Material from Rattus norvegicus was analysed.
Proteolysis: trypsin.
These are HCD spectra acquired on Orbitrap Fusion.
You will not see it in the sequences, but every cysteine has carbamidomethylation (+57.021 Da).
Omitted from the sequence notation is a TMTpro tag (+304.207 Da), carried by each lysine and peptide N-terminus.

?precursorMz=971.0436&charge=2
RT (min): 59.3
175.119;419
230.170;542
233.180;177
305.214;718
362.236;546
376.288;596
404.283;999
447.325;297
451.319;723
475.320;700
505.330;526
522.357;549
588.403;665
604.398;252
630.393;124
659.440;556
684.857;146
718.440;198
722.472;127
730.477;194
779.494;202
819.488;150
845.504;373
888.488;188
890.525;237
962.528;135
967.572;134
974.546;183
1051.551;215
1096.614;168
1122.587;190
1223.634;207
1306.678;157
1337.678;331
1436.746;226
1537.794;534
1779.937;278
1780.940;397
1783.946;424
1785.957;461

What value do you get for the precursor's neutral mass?
In daltons, 1940.073, from (m/z − 1.00728) × 2.

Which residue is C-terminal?
Arginine, R.

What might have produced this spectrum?
VTVNTAYGSNGVSVLR [99%]

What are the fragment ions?
y1 = 175.119 | whole tag = 305.214 | a1 = 376.288 | b1 = 404.283 | b2 = 505.330 | b3 = 604.398 | y6 = 630.393 | b4 = 718.440 | b5 = 819.488 | y9 = 888.488 | b6 = 890.525 | prec-NH3++ = 962.528 | y10 = 1051.551 | y11 = 1122.587 | y12 = 1223.634 | y13 = 1337.678 | y14 = 1436.746 | y15 = 1537.794
Likely also present: GILAADESTGSIAK [z=2] - y1 = 451.319 | b2 = 475.320 | y2 = 522.357 | b3 = 588.403 | b4 = 659.440 | y4 = 722.472 | b5 = 730.477 | y5 = 779.494 | b6 = 845.504 | y7 = 967.572 | b7 = 974.546 | y8 = 1096.614 | b11 = 1306.678